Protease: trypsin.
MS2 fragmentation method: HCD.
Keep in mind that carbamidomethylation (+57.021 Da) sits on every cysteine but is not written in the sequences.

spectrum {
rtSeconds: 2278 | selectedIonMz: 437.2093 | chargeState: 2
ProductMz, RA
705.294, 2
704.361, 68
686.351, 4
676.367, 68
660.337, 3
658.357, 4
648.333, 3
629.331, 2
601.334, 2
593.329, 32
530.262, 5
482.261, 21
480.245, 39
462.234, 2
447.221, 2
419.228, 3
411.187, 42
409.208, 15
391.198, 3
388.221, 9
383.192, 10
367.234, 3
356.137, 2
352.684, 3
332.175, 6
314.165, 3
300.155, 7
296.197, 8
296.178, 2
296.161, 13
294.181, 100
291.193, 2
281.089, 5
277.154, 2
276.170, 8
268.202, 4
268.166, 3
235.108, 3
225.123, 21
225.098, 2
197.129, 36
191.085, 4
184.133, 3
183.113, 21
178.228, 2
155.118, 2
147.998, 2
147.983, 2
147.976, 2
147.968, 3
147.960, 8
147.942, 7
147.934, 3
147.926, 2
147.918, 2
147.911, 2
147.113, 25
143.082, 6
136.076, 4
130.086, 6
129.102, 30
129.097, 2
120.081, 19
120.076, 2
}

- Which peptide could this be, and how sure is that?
  VT(ph)LADFK
ID confidence: 99%

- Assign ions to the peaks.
  120.081 F immonium | 129.102 y1-H2O | 130.086 y1-NH3 | 147.113 y1 | 183.113 b2-H3PO4 | 276.170 y2-H2O | 277.154 y2-NH3 | 281.089 b2 | 294.181 y2 | 296.197 b3-H3PO4 | 300.155 LAD internal | 367.234 b4-H3PO4 | 388.221 parent-H3PO4^2 | 391.198 y3-H2O | 409.208 y3 | 447.221 LADF internal | 462.234 y4-H2O | 480.245 y4 | 482.261 b5-H3PO4 | 593.329 y5 | 629.331 b6-H3PO4 | 676.367 y6-H3PO4